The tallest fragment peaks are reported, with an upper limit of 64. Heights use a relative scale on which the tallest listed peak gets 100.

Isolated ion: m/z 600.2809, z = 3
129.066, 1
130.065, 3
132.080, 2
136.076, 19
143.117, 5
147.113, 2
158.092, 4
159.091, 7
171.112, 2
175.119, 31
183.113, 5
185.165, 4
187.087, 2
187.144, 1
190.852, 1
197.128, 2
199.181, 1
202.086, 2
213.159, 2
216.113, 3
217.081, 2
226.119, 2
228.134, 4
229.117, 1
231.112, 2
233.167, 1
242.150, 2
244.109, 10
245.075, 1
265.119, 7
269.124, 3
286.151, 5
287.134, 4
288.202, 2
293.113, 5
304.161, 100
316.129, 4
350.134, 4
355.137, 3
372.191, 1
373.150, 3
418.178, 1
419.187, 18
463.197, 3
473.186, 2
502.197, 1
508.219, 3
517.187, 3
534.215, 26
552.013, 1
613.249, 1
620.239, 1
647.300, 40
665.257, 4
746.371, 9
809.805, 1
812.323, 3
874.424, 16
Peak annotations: 129.066 [internal GA], 136.076 [immonium Y], 143.117 [internal LG-CO], 158.092 [y1-NH3], 159.091 [immonium W], 171.112 [internal LG], 175.119 [y1], 185.165 [internal VL-CO], 213.159 [internal VL], 216.113 [internal GW-CO], 217.081 [internal DE-CO], 228.134 [internal GAV], 229.117 [internal LD], 242.150 [internal LGA], 244.109 [internal GW], 245.075 [internal DE], 265.119 [a2], 286.151 [y2-H2O], 287.134 [y2-NH3], 293.113 [b2], 304.161 [y2], 316.129 [internal WE], 350.134 [b3], 355.137 [internal EGW-H2O], 373.150 [internal EGW], 419.187 [y3], 463.197 [internal WEF], 473.186 [internal LDDE], 517.187 [y4-NH3], 534.215 [y4], 647.300 [y5], 665.257 [b5], 746.371 [y6], 812.323 [b6], 874.424 [y8]
Peptide: YEGWEFLGAVLDDER
ID confidence: near certain, 99%
Mods: none
Chemical formula: C82H115N19O27
Monoisotopic mass: 1797.8210 Da
Error: -0.1 ppm
Intensity explained: 89%
Cleavages seen: 11 of 14
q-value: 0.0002
Taxon: Priestia megaterium
Observed mass: 1797.821 Da

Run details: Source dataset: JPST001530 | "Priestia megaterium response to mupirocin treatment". Species of origin: Priestia megaterium NBRC 15308 = ATCC 14581. Sample details: strain: NBRC 15308 (ATCC 14581). The peptides result from digestion with trypsin. Data were collected on Q Exactive.